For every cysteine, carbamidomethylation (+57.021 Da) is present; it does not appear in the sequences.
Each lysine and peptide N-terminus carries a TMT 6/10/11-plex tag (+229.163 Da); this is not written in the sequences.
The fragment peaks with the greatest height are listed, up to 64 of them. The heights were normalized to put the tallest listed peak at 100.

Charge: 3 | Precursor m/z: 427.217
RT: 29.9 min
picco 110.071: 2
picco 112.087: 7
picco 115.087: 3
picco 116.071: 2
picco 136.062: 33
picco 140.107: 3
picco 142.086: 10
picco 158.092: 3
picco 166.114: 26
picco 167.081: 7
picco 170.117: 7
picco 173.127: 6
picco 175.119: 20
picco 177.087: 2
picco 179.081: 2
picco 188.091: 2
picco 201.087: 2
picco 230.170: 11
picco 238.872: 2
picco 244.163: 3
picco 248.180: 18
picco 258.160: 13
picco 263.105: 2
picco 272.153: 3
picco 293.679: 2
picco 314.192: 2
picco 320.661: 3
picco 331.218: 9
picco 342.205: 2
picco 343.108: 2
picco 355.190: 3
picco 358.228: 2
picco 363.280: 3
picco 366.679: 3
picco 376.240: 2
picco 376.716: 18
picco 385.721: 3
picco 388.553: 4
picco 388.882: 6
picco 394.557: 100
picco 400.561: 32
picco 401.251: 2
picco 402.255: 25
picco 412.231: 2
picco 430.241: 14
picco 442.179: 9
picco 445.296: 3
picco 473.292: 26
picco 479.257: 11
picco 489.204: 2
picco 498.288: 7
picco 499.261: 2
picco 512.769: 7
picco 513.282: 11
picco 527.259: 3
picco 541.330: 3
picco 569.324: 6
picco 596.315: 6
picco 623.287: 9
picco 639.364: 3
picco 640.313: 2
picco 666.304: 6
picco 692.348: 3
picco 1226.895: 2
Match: TAAPS[Phospho]PDRR
Reliability: 0.60
Other contenders: ERAPSPAS[Phospho]R (0.40)
Fragment ions under the best match:
112.087  immonium R-NH3
158.092  y1-NH3
166.114  y2(2+)
175.119  y1
230.170  tag ion
272.153  y4(2+)
314.192  y2-NH3
331.218  b1
355.190  y6-H3PO4(2+)
394.557  prec-H3PO4(3+)
402.255  b2
445.296  a3
473.292  b3
639.364  b5-H3PO4

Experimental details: The sample is from Mus musculus. Conditions of this sample: method: TMT labelled, phosphopeptide enrichment, LC-MS/MS. Proteolytic enzyme: trypsin. MS2 fragmentation method: HCD.